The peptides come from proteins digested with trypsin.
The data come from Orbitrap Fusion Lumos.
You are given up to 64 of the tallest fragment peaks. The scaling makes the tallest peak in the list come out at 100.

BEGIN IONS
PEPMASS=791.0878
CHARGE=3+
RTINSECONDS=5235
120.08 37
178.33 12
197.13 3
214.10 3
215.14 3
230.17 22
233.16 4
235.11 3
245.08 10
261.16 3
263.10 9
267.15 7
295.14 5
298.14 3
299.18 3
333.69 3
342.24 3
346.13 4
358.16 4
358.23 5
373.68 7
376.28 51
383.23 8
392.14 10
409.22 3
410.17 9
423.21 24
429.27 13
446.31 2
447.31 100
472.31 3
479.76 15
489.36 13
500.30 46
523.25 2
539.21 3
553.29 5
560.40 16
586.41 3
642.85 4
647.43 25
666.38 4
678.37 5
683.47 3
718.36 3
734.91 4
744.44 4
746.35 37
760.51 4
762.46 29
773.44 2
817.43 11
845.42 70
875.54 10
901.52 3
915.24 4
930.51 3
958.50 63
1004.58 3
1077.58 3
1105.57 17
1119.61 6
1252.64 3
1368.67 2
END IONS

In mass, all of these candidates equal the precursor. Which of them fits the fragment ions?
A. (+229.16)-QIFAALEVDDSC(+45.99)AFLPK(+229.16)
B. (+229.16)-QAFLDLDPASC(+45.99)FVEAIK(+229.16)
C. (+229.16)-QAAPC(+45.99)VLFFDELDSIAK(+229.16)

(+229.16)-QAAPC(+45.99)VLFFDELDSIAK(+229.16), choice C. Matched b and y ions per candidate: 3 for A, 5 for B and 16 for C.

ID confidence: firm, 99%
Annotated peaks:
  120.08 imm F
  230.17 tag ion
  233.16 internal LF-CO
  235.11 internal FD-CO
  245.08 internal DE
  261.16 internal LF
  263.10 internal FD
  267.15 internal FF-CO
  295.14 internal FF
  346.13 internal PC(+45.99)V
  358.16 internal DEL
  358.23 b1
  376.28 y1
  392.14 internal FDE
  410.17 internal FFD
  429.27 b2
  447.31 y2
  472.31 a3
  500.30 b3
  523.25 internal LFFD
  539.21 internal FFDE
  560.40 y3
  647.43 y4
  718.36 a5
  744.44 y5-H2O
  746.35 b5
  762.46 y5
  817.43 a6
  845.42 b6
  875.54 y6
  930.51 a7
  958.50 b7
  1004.58 y7
  1077.58 a8
  1105.57 b8
  1119.61 y8
  1252.64 b9